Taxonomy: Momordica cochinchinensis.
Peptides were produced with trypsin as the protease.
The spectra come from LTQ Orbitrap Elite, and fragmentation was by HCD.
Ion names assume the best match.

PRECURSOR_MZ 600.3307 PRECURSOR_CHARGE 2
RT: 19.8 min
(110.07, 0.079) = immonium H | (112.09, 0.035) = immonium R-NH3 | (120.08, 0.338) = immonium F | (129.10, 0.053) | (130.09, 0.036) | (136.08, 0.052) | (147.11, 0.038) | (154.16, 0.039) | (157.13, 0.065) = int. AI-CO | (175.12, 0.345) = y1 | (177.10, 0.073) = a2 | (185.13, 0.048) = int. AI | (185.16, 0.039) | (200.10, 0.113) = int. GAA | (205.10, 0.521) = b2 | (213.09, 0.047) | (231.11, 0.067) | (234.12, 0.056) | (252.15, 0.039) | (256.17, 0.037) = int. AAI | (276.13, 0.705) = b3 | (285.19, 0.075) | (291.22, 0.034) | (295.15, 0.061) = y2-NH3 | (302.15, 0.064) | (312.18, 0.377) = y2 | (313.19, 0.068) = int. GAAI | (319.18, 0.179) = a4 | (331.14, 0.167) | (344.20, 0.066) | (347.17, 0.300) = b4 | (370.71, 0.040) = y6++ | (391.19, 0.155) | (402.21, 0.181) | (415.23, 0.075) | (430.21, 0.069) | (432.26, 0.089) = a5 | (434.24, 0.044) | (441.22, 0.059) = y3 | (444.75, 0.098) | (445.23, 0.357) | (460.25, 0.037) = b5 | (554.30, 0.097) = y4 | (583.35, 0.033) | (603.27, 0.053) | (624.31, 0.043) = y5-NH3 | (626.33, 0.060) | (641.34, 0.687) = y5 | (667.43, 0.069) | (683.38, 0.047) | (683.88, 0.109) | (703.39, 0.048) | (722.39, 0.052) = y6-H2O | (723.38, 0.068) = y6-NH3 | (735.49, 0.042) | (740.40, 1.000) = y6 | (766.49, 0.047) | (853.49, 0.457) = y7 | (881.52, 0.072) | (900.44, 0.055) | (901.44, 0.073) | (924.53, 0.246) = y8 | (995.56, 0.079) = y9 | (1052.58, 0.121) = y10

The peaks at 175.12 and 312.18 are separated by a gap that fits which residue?
Gap: 137.06 | Match: histidine (H) | Residue mass: 137.06

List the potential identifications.
FGAAIVSLEHR (confident, 99%)

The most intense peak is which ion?
The peak at m/z 740.40 is y6: the last 6 residues (VSLEHR), charge 1+.

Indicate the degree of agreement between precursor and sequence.
theoretical_mz=600.3302; error=+0.8 ppm.

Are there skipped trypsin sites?
None were missed.

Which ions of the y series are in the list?
y1, y2, y3, y4, y5, y6, y7, y8, y9 and y10.